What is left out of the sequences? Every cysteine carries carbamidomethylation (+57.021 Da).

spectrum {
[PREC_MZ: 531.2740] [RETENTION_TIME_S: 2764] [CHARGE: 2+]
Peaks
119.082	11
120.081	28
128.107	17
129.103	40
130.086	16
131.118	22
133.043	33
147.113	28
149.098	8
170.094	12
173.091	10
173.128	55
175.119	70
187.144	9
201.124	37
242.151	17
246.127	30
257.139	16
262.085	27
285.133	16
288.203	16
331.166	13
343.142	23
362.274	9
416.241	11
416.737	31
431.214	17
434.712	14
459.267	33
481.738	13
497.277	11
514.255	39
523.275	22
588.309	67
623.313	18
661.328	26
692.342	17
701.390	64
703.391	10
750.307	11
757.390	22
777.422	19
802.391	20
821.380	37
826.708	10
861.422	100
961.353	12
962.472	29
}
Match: VTCLENGLR
Conf.: near certain
Alternative assignments: none close
Mods: only the fixed ones | Elemental formula: C43H76N14O15S | Monoisotopic mass: 1060.5335 Da | Error: -0.1 ppm | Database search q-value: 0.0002 | From protein: Mitochondrial-processing peptidase subunit beta (Pmpcb, A0A8C2M9B3) | Residues: 60-68 | Organism: Cricetulus griseus | Precursor neutral mass: 1060.533 Da
Interpreted peaks: 133.043 imm(C(cam)) | 173.128 a2 | 175.119 y1 | 201.124 b2 | 262.085 TC internal | 288.203 y2 | 343.142 b3-H2O | 431.214 y7++ | 459.267 y4 | 481.738 y8++ | 588.309 y5 | 701.390 y6 | 861.422 y7 | 962.472 y8

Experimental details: Species: Cricetulus griseus. Conditions of this sample: strain: CHO-K1 (monoclonal antibody producing); material: cells; medium: SFM-II; treatment: temperature shift to 31 °C. The enzyme used for digestion was trypsin. Note that the data were acquired on Orbitrap Eclipse with HCD fragmentation.